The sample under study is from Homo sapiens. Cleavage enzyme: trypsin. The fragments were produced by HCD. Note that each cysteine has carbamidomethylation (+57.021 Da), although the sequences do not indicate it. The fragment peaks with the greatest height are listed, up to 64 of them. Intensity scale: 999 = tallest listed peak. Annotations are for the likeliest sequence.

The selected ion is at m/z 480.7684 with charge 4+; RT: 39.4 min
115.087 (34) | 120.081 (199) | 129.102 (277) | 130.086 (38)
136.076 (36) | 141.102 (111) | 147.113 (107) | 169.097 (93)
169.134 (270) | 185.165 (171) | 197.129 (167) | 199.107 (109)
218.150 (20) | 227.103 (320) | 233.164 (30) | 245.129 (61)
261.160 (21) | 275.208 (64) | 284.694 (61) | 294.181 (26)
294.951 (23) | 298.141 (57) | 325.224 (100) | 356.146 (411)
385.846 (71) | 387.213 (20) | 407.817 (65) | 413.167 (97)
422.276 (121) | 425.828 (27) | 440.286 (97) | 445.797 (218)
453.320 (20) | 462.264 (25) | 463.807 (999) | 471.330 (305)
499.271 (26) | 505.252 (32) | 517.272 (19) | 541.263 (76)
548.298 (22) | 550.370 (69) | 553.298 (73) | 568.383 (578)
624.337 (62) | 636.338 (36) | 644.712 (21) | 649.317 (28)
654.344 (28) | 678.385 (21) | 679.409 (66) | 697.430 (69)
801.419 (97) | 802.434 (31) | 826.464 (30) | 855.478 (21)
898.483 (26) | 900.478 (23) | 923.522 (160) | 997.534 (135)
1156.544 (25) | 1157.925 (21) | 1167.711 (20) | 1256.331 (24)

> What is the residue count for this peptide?
17 residues in total.

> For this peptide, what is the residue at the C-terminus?
Lysine, symbol K.

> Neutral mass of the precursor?
Applying (m/z − 1.00728) × 4 yields 1919.044 Da.

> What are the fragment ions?
147.113 [y1 +K]; 275.208 [y2 +K]; 471.330 [y4 +PV]; 568.383 [y5 +P]; 284.694 [y5++]; 697.430 [y6 +E]; 826.464 [y7 +E]; 923.522 [y8 +P]; 462.264 [y8++]; 169.097 [b2 +PA]; 298.141 [b3 +E]; 413.167 [b4 +D]; 541.263 [b5 +K]; 654.344 [b6 +I]; 801.419 [b7 +F]; 997.534 [b9 +PV]; 499.271 [b9++]; 129.102 [y1-H2O]; 130.086 [y1-NH3]; 453.320 [y4-H2O]; 679.409 [y6-H2O]; 636.338 [b6-H2O]; 141.102 [a2]; 294.181 [int(PVP)]; 325.224 [int(PVK)]; 356.146 [int(PEE)]; 422.276 [int(PPVK)]; 649.317 [int(PVPEEP)]; 120.081 [imm(F)]

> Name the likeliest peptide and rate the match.
PAEDKIFPVPEEPPVKK (confidence 99%)

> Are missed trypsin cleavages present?
2 skipped, after K5 and K16.

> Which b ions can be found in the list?
b2, b3, b4, b5, b6, b7 and b9.